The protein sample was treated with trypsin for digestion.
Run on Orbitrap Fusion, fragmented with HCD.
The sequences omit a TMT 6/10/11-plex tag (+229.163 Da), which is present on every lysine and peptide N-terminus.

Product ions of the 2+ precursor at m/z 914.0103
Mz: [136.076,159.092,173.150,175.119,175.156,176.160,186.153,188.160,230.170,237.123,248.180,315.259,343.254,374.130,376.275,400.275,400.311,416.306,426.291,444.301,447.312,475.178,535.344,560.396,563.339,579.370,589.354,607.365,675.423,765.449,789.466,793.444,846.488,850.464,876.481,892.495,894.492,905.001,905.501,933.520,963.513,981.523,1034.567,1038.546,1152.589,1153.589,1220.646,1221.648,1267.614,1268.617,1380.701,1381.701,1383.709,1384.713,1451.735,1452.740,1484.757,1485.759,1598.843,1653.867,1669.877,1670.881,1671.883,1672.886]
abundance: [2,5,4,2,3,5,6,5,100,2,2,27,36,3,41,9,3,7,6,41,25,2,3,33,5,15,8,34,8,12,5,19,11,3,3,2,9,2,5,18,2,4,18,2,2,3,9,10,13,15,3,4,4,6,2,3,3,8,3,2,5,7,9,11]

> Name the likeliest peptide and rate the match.
LTYWTSGNDLAK
Conf.: 99%
Other contenders: -

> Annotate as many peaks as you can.
136.076: immonium Y
159.092: immonium W
230.170: intact tag
315.259: a1
343.254: b1
374.130: int SGND
376.275: y1
416.306: a2
426.291: b2-18
444.301: b2
447.312: y2
560.396: y3
579.370: a3
589.354: b3-18
607.365: b3
675.423: y4
765.449: a4
789.466: y5
793.444: b4
846.488: y6
876.481: b5-18
894.492: b5
905.001: precursor-18^2
933.520: y7
963.513: b6-18
981.523: b6
1034.567: y8
1038.546: b7
1152.589: b8
1153.589: b8+i
1220.646: y9
1221.648: y9+i
1267.614: b9
1268.617: b9+i
1380.701: b10
1381.701: b10+i
1383.709: y10
1384.713: y10+i
1451.735: b11
1452.740: b11+i
1484.757: y11